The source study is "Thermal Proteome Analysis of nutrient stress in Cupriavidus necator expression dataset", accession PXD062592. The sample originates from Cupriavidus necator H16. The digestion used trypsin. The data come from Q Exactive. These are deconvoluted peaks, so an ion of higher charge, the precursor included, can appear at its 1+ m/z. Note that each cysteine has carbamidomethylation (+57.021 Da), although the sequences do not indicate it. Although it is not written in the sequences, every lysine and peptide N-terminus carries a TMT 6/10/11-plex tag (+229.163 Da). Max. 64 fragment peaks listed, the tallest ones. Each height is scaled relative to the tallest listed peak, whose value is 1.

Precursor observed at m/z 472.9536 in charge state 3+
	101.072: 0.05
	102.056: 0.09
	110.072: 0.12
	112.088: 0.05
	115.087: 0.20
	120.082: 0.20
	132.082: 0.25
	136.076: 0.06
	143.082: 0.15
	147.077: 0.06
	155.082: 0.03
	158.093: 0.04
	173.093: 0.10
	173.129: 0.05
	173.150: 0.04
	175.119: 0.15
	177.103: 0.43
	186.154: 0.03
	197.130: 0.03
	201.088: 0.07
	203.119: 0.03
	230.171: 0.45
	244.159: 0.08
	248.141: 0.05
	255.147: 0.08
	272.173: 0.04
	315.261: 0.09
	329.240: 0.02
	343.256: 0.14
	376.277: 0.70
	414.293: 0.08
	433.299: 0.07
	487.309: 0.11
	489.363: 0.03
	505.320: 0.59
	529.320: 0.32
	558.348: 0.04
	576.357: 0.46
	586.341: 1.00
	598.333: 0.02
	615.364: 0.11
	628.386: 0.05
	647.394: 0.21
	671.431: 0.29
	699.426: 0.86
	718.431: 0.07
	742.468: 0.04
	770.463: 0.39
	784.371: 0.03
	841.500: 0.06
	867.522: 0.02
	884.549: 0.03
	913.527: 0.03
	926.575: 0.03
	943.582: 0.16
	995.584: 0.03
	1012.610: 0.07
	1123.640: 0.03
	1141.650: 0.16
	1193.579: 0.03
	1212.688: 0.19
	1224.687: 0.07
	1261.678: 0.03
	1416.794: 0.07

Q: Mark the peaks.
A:
376.28	y1 +K
505.32	y2 +E
576.36	y3 +A
647.39	y4 +A
718.43	y5 +A
343.26	b1 +I
414.29	b2 +A
529.32	b3 +D
586.34	b4 +G
699.43	b5 +L
770.46	b6 +A
841.50	b7 +A
487.31	y2-H2O
244.16	y2-H2O²⁺
558.35	y3-H2O
315.26	a1
671.43	a5
742.47	a6
115.09	internal AA-CO
143.08	internal AA
173.09	internal AE-CO
201.09	internal AE
102.06	imm. E
230.17	tag ion

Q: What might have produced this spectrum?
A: IADGLAAAEK 99%

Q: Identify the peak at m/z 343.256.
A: m/z 343.256 = b1; the first residue (I), charge 1+.

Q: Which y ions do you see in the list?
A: y1, y2, y3, y4 and y5.

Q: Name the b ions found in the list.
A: b1, b2, b3, b4, b5, b6 and b7.